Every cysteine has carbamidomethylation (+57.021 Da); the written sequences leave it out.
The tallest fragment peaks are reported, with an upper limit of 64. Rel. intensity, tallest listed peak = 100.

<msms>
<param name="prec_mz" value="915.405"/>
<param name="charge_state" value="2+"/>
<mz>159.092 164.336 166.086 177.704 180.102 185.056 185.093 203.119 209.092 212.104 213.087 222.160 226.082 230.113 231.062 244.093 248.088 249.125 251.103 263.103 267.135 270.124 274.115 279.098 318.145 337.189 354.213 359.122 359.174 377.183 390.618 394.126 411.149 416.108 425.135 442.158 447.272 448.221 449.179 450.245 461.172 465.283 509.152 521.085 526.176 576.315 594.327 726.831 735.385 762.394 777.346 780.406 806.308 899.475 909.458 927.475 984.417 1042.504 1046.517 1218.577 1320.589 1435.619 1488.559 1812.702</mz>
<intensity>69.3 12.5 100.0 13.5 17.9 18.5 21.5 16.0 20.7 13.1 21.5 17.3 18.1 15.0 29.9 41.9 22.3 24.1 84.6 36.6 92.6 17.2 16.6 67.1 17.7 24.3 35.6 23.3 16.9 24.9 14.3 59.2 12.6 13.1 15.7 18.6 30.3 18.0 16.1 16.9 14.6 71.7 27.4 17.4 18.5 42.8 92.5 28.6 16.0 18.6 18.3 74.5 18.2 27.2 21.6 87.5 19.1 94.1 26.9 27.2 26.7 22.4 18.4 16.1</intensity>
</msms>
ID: (-17.03)-QPKKEWFDYDDQTF
Confidence: confident
Modified residues: cyclisation to pyroglutamate on the N-terminus; Chemical formula: C86H112N18O27; Cleavages seen: 11 of 13; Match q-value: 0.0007; Protein's organism: Caenorhabditis elegans
Assigned peaks: 166.086 (y1); 267.135 (y2); 209.092 (b2); 337.189 (b3); 465.283 (b4); 594.327 (b5); 780.406 (b6); 927.475 (b7); 1042.504 (b8); 1320.589 (b10); 1435.619 (b11); 249.125 (y2-H2O); 377.183 (y3-H2O); 447.272 (b4-H2O); 576.315 (b5-H2O); 762.394 (b6-H2O); 909.458 (b7-H2O); 899.475 (a7); 212.104 (int(QT-H2O)); 230.113 (int(QT)); 231.062 (int(DD)); 244.093 (int(DQ)); 251.103 (int(DY-CO)); 263.103 (int(FD)); 279.098 (int(DY)); 359.122 (int(DDQ)); 394.126 (int(DYD)); 509.152 (int(DYDD)); 159.092 (W immonium)

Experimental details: The sample was taken from Caenorhabditis elegans. Conditions of this sample: strain: syp-4::ha(ie29); gfp::cosa-1(meIs8); genotype: HA-tagged SYP-4, GFP-tagged COSA-1; material: meiotic nuclei from germline; time: young adult (48 hours after L1); medium: peptone-enriched nematode growth medium with E. coli OP50; treatment: bait: anti-HA antibody (SYP-4::HA); extract: anti-HA immunoprecipitation, in-gel digestion. Digest: chymotrypsin.